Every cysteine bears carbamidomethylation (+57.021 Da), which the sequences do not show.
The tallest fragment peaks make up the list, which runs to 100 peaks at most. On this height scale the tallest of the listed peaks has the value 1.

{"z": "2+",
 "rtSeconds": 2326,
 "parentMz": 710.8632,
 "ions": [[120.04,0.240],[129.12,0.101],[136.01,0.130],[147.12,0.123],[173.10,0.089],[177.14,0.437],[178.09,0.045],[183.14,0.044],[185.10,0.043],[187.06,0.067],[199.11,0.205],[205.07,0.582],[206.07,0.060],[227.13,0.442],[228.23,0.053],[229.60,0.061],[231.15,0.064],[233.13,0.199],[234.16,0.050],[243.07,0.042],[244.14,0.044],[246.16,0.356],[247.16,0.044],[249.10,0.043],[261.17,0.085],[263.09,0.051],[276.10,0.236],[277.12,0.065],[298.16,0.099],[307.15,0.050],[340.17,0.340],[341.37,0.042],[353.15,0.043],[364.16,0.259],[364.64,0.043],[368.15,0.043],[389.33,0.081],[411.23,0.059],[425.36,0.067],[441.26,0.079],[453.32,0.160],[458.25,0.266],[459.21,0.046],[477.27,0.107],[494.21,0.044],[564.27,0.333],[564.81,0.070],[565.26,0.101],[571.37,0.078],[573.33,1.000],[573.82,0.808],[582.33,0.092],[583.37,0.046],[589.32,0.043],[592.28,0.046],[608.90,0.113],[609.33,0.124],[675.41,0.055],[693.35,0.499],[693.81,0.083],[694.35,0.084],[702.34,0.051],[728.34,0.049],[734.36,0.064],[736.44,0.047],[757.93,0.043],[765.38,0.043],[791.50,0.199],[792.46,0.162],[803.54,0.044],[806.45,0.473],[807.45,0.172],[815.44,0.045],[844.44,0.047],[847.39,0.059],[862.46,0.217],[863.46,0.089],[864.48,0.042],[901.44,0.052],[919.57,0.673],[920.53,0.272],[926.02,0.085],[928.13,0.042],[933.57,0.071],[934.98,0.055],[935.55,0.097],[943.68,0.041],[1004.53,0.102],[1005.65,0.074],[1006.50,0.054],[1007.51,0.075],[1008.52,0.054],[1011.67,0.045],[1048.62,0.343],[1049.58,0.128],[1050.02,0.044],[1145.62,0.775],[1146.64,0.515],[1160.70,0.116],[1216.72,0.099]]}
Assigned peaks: 147.12 [y1+], 307.15 [y2+], 364.16 [y3+], 477.27 [y4+], 564.27 [y5+], 693.35 [y6+], 806.45 [y7+], 919.57 [y8+], 1048.62 [y9+], 1145.62 [y10+], 573.33 [y10++], 1216.72 [y11+], 608.90 [y11++], 205.07 [b2+], 276.10 [b3+], 728.34 [b7+], 129.12 [y1-H2O+], 675.41 [y6-H2O+], 901.44 [y8-H2O+], 187.06 [b2-H2O+], 177.14 [a2+], 120.04 [imm(F)], 807.45 [y7+ M+1], 920.53 [y8+ M+1], 1049.58 [y9+ M+1], 1146.64 [y10+ M+1]
Peptide matches:
1. GFAPELLESIGCK 99%
Chemical formula: C63H101N15O20S; Matched intensity: 51%; Cleavages seen: 11 of 12; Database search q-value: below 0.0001; Order not fixed by the main ion series: G1-F2

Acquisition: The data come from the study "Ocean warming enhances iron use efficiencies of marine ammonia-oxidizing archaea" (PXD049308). The sample material stems from Nitrosopumilus maritimus SCM1. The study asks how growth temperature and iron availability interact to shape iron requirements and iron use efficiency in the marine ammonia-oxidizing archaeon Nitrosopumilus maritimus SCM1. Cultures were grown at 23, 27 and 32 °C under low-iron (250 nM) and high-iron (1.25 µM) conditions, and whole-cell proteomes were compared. Recorded for this sample: strain: SCM1; material: whole cells; medium: trace metal clean medium with 1 mM ammonia. Protease: trypsin. Instrument of acquisition: Orbitrap Fusion. Fragment tolerance: 0.5 m/z.